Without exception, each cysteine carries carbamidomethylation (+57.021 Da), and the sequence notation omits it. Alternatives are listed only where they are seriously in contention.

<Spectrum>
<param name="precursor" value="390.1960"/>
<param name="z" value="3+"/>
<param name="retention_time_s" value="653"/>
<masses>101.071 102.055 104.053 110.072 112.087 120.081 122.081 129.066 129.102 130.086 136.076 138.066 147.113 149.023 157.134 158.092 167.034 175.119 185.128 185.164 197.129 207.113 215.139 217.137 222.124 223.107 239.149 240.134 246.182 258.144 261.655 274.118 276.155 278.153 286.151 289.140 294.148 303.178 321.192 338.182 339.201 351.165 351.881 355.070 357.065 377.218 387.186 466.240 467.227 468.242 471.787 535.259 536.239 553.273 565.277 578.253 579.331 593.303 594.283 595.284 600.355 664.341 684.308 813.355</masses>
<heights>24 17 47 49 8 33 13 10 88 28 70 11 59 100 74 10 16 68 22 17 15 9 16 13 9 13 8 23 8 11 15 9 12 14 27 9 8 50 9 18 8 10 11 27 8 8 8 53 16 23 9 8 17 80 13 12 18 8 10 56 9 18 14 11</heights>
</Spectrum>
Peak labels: 175.119 = y(1) +R, 303.178 = y(2) +Q, 466.240 = y(3) +Y, 553.273 = y(4) +S, 684.308 = y(5) +M, 813.355 = y(6) +E, 158.092 = y(1)-NH3, 286.151 = y(2)-NH3, 535.259 = y(4)-H2O, 239.149 = b(2)-H2O, 240.134 = b(2)-NH3, 120.081 = b(2)-H2O 2+, 339.201 = b(3)-NH3, 468.242 = b(4)-NH3, 101.071 = a(1), 102.055 = immonium E, 104.053 = immonium M, 112.087 = immonium R-NH3, 136.076 = immonium Y
Proposed peptide: QKVEMSYQR
Probability correct: 0.99
Not ruled out: -
PTMs: none
Formula: C49H81N15O16S
Calculated monoisotopic mass: 1167.5706 Da
Mass error: -3.8 ppm
Backbone bonds with an ion: 6 of 8
Species: Homo sapiens
Measured neutral mass: 1167.566 Da
Residues whose order the peaks leave open: Q1-V3

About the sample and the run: The material is from Homo sapiens. Sample details: material: ejaculated spermatozoa. Cleaved with trypsin. Frag. method: HCD.